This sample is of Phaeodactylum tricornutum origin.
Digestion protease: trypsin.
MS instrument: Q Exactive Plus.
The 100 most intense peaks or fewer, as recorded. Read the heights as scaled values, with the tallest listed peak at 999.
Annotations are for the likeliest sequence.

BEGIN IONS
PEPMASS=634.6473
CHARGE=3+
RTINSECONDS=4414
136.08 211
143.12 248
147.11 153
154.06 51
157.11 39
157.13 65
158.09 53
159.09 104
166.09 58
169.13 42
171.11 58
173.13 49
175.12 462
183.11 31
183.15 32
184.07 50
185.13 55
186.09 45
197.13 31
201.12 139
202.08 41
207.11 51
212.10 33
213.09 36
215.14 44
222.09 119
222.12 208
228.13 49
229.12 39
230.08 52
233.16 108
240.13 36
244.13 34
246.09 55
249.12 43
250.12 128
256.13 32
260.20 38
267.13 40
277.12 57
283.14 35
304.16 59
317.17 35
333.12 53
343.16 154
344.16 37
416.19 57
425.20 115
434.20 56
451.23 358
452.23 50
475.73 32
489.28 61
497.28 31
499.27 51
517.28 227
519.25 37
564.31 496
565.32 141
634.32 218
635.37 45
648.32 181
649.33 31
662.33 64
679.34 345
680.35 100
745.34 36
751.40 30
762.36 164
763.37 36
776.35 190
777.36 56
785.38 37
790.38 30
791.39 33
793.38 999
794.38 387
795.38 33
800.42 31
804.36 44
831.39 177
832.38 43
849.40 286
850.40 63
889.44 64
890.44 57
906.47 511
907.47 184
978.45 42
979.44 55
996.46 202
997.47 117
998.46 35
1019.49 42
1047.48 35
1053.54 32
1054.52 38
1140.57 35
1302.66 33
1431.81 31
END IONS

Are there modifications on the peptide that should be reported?
No, none to report.

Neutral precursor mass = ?
In daltons, 1900.920, from (m/z − 1.00728) × 3.

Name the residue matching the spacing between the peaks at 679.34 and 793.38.
The distance between the peaks is 114.04, which fits the residue mass of asparagine (N), 114.04.

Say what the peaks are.
175.12 y1 +R | 304.16 y2 +E | 451.23 y3 +F | 564.31 y4 +I | 679.34 y5 +D | 793.38 y6 +N | 906.47 y7 +I | 1053.54 y8 +F | 1140.57 y9 +S | 317.17 b3 +KGM | 517.28 b5 +SI | 648.32 b6 +M | 762.36 b7 +N | 849.40 b8 +S | 425.20 b8(2+) | 996.46 b9 +F | 157.11 y1-H2O | 158.09 y1-NH3 | 434.20 y3-NH3 | 776.35 y6-NH3 | 889.44 y7-NH3 | 499.27 b5-H2O | 745.34 b7-NH3 | 831.39 b8-H2O | 832.38 b8-NH3 | 416.19 b8-H2O(2+) | 978.45 b9-H2O | 979.44 b9-NH3 | 489.28 a5 | 173.13 internal SI-CO | 183.11 internal SI-H2O | 184.07 internal NS-H2O | 201.12 internal SI | 202.08 internal NS | 228.13 internal IN | 229.12 internal DI | 230.08 internal ND | 246.09 internal MN | 249.12 internal FE-CO | 277.12 internal FE | 333.12 internal MNS | 343.16 internal IND | 344.16 internal IND 13C | 452.23 y3 13C | 565.32 y4 13C | 680.35 y5 13C | 763.37 b7 13C | 777.36 y6-NH3 13C | 794.38 y6 13C | 795.38 y6 13C2 | 850.40 b8 13C | 890.44 y7-NH3 13C | 907.47 y7 13C | 997.47 b9 13C | 998.46 b9 13C2

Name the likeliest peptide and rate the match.
KGMSIMNSFINDIFER (0.99)

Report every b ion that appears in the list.
b3, b5, b6, b7, b8 and b9.

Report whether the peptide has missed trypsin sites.
1, namely after K1.

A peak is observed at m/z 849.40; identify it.
The annotation at m/z 849.40 is b8, which stands for the first 8 residues (KGMSIMNS), charge 1+.

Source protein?
Histone H2B (PTTT1_LOCUS53514, A0A8J9X8R4), residues 49 to 64.